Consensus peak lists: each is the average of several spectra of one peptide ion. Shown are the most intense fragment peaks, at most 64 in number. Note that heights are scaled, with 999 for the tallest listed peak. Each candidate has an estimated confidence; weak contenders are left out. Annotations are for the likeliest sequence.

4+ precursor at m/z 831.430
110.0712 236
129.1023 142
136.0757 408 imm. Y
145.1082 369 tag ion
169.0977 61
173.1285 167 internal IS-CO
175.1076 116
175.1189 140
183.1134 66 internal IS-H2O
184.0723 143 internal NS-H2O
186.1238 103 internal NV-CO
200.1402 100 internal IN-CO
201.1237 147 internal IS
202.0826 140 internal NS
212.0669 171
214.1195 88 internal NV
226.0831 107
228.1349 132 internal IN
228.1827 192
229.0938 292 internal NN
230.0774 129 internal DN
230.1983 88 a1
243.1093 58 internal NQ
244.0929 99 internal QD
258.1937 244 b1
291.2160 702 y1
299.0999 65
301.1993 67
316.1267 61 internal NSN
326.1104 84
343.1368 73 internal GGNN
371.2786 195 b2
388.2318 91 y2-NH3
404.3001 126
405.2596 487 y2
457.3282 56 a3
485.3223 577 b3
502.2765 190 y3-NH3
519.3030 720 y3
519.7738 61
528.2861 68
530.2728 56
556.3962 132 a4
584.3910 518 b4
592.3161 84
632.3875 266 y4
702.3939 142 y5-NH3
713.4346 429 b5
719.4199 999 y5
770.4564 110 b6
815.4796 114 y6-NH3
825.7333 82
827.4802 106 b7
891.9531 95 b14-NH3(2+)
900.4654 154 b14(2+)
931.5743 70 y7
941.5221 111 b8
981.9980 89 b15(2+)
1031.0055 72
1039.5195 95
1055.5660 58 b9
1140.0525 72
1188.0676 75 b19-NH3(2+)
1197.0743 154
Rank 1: [iTRAQ4plex]-LINVEGGNNQDDNK[iTRAQ4plex]YNSNNVISINNK[iTRAQ4plex]
Match confidence: 99%
Monoisotopic mass: 3321.6915 Da
Matched intensity: 81%
Bond coverage: 17 of 25
Species: Plasmodium falciparum

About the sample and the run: organism=Plasmodium falciparum. Method used for fragmentation: HCD.